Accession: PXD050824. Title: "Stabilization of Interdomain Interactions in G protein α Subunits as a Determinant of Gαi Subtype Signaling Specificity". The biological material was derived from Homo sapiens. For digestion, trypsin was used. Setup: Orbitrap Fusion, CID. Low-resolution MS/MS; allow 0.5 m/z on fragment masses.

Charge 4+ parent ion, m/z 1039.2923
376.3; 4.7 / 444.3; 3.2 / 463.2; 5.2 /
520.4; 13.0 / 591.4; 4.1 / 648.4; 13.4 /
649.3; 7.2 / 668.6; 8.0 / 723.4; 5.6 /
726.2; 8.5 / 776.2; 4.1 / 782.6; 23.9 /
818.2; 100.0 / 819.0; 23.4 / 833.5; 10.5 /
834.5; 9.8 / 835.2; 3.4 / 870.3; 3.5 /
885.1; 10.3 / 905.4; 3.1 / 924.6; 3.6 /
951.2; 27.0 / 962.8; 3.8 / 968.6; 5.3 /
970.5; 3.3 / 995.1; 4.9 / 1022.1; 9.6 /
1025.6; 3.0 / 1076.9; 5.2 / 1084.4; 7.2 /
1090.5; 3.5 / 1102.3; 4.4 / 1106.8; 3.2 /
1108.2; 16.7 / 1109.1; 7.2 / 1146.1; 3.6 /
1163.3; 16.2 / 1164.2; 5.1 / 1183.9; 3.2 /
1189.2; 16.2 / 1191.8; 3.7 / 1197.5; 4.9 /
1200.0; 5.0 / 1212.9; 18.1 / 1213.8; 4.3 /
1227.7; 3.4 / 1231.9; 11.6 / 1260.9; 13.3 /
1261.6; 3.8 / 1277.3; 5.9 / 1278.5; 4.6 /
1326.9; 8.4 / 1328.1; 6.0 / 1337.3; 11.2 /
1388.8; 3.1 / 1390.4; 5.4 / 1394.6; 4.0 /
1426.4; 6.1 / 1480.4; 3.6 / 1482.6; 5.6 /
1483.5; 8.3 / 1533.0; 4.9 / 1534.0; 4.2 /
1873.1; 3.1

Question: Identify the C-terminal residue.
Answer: Lysine, symbol K.

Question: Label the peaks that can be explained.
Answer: 376.3: y1, 463.2: y2, 520.4: y3, 591.4: y4, 648.4: y5, 833.5: y7, 1191.8: y10, 1260.9: y22²⁺, 668.6: b10²⁺, 726.2: b11²⁺, 782.6: b12²⁺, 818.2: b13²⁺, 1106.8: b18²⁺, 1163.3: b19²⁺, 1212.9: b20²⁺, 1390.4: b23²⁺, 1482.6: b25²⁺, 1533.0: b26²⁺, 649.3: y5 M+1

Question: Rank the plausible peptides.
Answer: (+229.16)-RTEGFSVTLDDLAPDTTYLVQVQALTQEGQGAGSK(+229.16), probability 0.99